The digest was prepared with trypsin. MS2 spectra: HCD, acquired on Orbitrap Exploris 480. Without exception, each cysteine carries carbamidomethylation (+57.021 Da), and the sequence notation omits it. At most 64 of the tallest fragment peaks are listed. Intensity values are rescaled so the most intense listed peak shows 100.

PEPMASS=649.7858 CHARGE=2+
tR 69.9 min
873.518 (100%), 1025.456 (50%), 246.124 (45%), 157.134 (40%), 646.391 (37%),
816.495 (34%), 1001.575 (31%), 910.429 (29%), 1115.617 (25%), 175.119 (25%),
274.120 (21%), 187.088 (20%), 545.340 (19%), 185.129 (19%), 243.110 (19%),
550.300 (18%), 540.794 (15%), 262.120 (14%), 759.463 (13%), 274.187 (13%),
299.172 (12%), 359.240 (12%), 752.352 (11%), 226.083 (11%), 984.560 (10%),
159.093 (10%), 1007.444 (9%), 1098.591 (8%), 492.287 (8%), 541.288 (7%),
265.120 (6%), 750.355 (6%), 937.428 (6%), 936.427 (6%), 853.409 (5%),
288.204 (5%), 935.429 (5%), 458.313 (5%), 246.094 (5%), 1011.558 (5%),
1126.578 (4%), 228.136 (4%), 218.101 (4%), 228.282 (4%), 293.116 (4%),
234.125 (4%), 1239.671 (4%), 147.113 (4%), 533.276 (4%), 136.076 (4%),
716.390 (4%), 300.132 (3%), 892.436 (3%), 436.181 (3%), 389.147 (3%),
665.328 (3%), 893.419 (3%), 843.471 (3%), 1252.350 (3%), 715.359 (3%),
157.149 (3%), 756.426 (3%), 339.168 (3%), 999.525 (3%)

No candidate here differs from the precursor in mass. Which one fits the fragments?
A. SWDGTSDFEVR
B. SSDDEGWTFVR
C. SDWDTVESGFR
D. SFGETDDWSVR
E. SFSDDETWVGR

Answer: A

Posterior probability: 0.99
Explained peaks:
1025.456  y9
246.124  a2
910.429  y8
175.119  y1
274.120  b2
550.300  y4
274.187  y2
752.352  y6
159.093  W immonium
1007.444  y9-H2O
853.409  y7
533.276  y4-NH3
389.147  b3
665.328  y5
Apparently also in the isolation window: AINQGGLTSVALR, 2+, precursor 650.37. Ions: b2 185.129, y2 288.204, b3 299.172, y3 359.240, y4 458.313, y5 545.340, y6 646.391, y8 816.495, y9 873.518, y10 1001.575, y11 1115.617